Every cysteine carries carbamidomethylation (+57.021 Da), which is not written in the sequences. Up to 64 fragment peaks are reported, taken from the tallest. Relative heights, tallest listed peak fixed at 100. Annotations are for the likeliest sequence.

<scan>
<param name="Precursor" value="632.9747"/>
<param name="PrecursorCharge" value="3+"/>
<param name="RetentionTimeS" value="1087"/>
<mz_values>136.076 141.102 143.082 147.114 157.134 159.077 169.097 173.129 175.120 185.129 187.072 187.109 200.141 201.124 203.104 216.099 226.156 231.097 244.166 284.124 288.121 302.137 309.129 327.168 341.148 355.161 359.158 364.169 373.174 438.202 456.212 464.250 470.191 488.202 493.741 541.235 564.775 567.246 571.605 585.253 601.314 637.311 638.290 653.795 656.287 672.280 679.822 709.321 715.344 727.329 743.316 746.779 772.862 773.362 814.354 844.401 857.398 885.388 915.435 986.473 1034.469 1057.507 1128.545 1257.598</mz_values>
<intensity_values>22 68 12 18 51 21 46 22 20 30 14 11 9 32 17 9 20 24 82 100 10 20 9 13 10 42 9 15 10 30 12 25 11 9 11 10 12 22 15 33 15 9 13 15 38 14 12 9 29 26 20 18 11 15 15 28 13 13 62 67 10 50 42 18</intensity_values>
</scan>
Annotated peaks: 147.114 -> y(1); 244.166 -> y(2); 464.250 -> y(4); 601.314 -> y(5); 715.344 -> y(6); 844.401 -> y(7); 915.435 -> y(8); 986.473 -> y(9); 493.741 -> y(9)++; 1057.507 -> y(10); 1128.545 -> y(11); 564.775 -> y(11)++; 1257.598 -> y(12); 679.822 -> y(13)++; 772.862 -> y(15)++; 571.605 -> y(17)+++; 185.129 -> b(2); 226.156 -> y(2)-H2O; 157.134 -> a(2); 284.124 -> PAD internal; 288.121 -> DAT internal; 302.137 -> ATE internal; 309.129 -> NHG internal; 355.161 -> APAD internal; 359.158 -> ADAT internal; 373.174 -> ATEA internal; 456.212 -> PADAT internal; 585.253 -> PADATE internal; 136.076 -> Y immonium; 773.362 -> y(15)++ 13C
Candidate sequences:
1. LAPADATEAAAAENHGYPK: 0.99
PTMs: none
Elemental formula: C82H125N23O29
Theoretical neutral mass: 1895.9014 Da
Precursor mass error: +0.5 ppm
Share of listed intensity explained: 58%
Taxon: Toxoplasma gondii
Residues whose order the peaks leave open: L1-A2, P3-A4, D5-A6, G16-Y17

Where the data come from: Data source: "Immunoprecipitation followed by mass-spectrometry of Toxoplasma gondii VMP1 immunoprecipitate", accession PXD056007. Sample organism: Toxoplasma gondii RH. Sample conditions: strain: RH TIR1; material: tachyzoites grown in human foreskin fibroblasts; genotype: VMP1 auxin-inducible degron, HA-tagged; treatment: no auxin (IAA); time: 48 h post-infection; extract: anti-HA immunoprecipitate. The proteins were cleaved with trypsin. For these measurements the instrument was Q Exactive HF and fragmentation was done by HCD.